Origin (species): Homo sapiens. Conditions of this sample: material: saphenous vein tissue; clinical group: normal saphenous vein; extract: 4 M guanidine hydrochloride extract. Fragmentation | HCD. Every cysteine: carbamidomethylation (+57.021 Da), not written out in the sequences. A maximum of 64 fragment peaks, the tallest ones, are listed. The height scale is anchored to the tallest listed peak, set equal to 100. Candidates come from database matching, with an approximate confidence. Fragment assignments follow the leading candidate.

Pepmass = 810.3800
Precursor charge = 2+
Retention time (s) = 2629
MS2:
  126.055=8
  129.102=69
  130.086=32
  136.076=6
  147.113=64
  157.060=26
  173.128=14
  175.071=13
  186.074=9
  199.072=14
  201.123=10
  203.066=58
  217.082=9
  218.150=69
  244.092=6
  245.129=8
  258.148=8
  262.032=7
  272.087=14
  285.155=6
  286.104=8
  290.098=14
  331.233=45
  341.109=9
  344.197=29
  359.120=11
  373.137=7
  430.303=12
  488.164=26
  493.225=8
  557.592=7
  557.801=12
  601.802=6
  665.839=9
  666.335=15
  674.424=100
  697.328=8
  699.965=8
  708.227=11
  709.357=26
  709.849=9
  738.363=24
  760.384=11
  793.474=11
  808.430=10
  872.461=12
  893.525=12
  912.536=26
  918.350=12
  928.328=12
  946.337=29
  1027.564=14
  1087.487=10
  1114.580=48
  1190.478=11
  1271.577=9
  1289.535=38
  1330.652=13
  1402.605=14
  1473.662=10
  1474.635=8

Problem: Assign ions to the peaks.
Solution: y1-H2O 129.102, y1-NH3 130.086, y1 147.113, a2 175.071, internal-SE-H2O 199.072, y2-NH3 201.123, b2 203.066, internal-SE 217.082, y2 218.150, internal-PF 245.129, b3-H2O 272.087, b3 290.098, y3 331.233, internal-PFV 344.197, b4-H2O 359.120, y4 430.303, b5-H2O 488.164, y10 2+ 557.801, y12 2+ 665.839, y6 674.424, b7 708.227, y13 2+ 709.357, y8 912.536, a9 918.350, b9-H2O 928.328, b9 946.337, y9 1027.564, y10 1114.580, b11 1190.478, b12 1289.535, y12 1330.652, b13 1402.605, b14 1473.662

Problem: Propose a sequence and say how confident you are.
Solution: SDSSESDTHPFVIAK, probability 0.99

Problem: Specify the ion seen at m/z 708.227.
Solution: m/z 708.227 = b7; the first 7 residues (SDSSESD), charge 1+.

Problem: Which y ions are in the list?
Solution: y1, y2, y3, y4, y6, y8, y9, y10, y12 and y13.